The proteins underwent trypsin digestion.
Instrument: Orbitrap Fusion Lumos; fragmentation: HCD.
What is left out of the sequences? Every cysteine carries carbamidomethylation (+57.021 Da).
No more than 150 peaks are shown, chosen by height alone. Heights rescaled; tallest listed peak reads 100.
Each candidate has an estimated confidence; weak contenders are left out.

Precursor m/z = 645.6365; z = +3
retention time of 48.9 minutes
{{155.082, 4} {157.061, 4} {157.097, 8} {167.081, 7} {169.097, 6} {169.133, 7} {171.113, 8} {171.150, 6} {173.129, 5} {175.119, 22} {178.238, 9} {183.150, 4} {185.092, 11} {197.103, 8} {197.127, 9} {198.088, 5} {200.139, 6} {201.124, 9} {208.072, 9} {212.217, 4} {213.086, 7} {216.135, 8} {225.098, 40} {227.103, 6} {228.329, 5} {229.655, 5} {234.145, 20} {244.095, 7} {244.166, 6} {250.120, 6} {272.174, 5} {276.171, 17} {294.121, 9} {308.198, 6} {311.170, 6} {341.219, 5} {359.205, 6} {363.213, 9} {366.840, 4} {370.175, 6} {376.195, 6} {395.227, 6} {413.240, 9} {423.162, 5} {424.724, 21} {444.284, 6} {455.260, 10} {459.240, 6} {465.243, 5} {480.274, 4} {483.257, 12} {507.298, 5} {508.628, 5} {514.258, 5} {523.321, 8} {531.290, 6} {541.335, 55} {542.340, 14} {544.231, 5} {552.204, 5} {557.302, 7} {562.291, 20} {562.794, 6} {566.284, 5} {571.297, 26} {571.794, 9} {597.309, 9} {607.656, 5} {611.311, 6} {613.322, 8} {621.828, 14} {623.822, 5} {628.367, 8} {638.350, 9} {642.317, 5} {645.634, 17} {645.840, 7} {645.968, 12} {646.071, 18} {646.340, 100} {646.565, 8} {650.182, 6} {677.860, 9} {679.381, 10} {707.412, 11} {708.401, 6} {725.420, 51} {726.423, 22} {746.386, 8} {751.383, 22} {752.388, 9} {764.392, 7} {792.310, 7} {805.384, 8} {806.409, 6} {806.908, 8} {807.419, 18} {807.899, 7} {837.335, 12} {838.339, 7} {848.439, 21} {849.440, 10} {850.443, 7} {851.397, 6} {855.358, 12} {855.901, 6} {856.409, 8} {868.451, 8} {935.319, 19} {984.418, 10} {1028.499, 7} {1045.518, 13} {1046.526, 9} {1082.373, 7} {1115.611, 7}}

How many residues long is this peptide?
17 residues in total.

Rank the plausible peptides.
SHS(ph)EEGLDFKPSPPLSK (confidence 99%)

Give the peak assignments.
* 541.335 = y_5
* 725.420 = y_7
* 225.098 = b_2
* 726.423 = y_7 isotope
* 234.145 = y_2
* 935.319 = b_8
* 645.634 = parent 3+
* 542.340 = y_5 isotope
* 645.968 = parent 3+ isotope
* 837.335 = b_8-H3PO4
* 707.412 = y_7-H2O
* 294.121 = b_3-H3PO4
* 363.213 = y_7 2+
* 197.103 = a_2
* 628.367 = y_6
* 216.135 = y_2-H2O
* 523.321 = y_5-H2O
* 856.409 = y_15 2+ isotope
* 806.908 = y_15-H3PO4 2+
* 1082.373 = b_9
* 1115.611 = y_10
* 838.339 = b_8-H3PO4 isotope
* 395.227 = int. SPPL
* 444.284 = y_4
* 650.182 = b_5
* 855.901 = y_15 2+
* 308.198 = int. PPL
* 552.204 = b_5-H3PO4
* 423.162 = b_4-H3PO4

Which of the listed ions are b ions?
b2, b5, b8 and b9.

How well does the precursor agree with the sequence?
Error in ppm: +2.8 (calculated m/z 645.6347).